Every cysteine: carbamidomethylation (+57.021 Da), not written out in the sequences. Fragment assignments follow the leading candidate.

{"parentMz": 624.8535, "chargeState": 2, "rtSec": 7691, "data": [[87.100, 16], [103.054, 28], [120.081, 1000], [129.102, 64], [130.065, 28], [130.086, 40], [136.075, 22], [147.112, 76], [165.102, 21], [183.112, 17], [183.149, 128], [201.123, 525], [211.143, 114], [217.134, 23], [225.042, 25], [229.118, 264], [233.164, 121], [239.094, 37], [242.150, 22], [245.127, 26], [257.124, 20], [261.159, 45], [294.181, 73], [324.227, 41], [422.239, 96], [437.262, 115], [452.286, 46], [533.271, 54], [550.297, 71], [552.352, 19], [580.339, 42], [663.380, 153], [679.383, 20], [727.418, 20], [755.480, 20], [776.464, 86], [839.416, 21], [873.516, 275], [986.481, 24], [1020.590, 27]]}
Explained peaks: y1 +K 147.11; y2 +F 294.18; y4 +GA 422.24; y5 +Q 550.30; y6 +L 663.38; y7 +L 776.46; y8 +P 873.52; y8^2 437.26; y9 +F 1020.59; b2 +DL 229.12; y1-18 129.10; y1-17 130.09; y5-17 533.27; a2 201.12; internal-PL-28 183.15; internal-PL 211.14; internal-FP-28 217.13; internal-LF-28 233.16; internal-LQ 242.15; internal-FP 245.13; internal-QGA 257.12; internal-LF 261.16; internal-PLL 324.23; internal-PLLQ 452.29; internal-PLLQGA 580.34; Imm-F 120.08
Peptide matches:
1. DLFPLLQGAFK 99%
Modified residues: none
Theoretical neutral mass: 1247.6914 Da
Matched intensity: 92%
Protein's organism: Glycine max

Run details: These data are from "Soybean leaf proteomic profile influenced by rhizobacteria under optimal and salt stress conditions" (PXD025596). Sample source (organism): Glycine max. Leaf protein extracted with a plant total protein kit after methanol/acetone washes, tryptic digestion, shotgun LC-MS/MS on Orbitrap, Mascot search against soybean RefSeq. Conditions of this sample: material: leaf; setting: growth chamber, vermiculite; time: 28 days after planting. Digested with trypsin. Recorded on Q Exactive HF.